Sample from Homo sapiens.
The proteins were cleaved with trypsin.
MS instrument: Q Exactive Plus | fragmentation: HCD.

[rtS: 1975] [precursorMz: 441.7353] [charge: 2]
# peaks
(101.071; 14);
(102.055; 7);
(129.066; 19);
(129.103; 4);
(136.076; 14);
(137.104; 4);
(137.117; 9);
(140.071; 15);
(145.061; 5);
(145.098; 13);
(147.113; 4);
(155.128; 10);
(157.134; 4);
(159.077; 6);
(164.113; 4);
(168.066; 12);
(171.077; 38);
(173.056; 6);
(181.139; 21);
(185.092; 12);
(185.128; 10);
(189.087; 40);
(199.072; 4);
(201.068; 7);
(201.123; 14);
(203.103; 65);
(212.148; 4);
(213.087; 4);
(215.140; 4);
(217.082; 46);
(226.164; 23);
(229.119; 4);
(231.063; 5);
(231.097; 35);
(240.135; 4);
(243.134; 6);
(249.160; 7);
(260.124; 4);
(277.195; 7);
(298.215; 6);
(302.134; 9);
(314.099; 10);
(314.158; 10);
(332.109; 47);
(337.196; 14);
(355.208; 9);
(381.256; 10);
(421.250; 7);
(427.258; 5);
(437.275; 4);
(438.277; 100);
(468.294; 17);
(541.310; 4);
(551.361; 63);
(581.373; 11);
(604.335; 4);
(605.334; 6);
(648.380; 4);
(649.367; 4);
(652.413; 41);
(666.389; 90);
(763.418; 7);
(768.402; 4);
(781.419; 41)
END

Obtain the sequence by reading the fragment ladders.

Charge 2+ and m/z 441.7353 put the neutral mass of the precursor at 881.456 Da.

Series: y; read from: C-terminus; start: water plus a proton (19.018):
y1 181.139: +162.121 = R(+6.02)
y3 381.256: +200.117 = a gap consistent with L/I + S, or T + V
y4 438.277: +57.021 = G
y5 551.361: +113.084 = L/I
y6 666.389: +115.028 = D
y7 781.419: +115.030 = D
Last y ion to whole peptide (MH+): 101.04 = T

b ions, from the N-terminus, starting at a proton (1.007):
b2 217.082: +216.075 = a gap consistent with C + L/I, or D + T, or E + S
b3 332.109: +115.027 = D

Partial sequence: TDDLG(200.117 Da)R[Label:13C(6)]. Read L as L or I.

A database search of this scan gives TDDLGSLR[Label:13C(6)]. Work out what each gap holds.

Gap 200.117 -> SL (200.116)
Whole peptide: calculated 881.455 Da, measured 881.456.

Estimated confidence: secure, 99%
Matched peaks:
181.139  y1 +R[Label:13C(6)]
381.256  y3 +SL
438.277  y4 +G
551.361  y5 +L
666.389  y6 +D
781.419  y7 +D
217.082  b2 +TD
332.109  b3 +D
164.113  y1-NH3
277.195  y2-NH3
421.250  y4-NH3
648.380  y6-H2O
649.367  y6-NH3
199.072  b2-H2O
314.099  b3-H2O
189.087  a2
145.061  internal GS
201.123  internal SL
229.119  internal DL
231.063  internal DD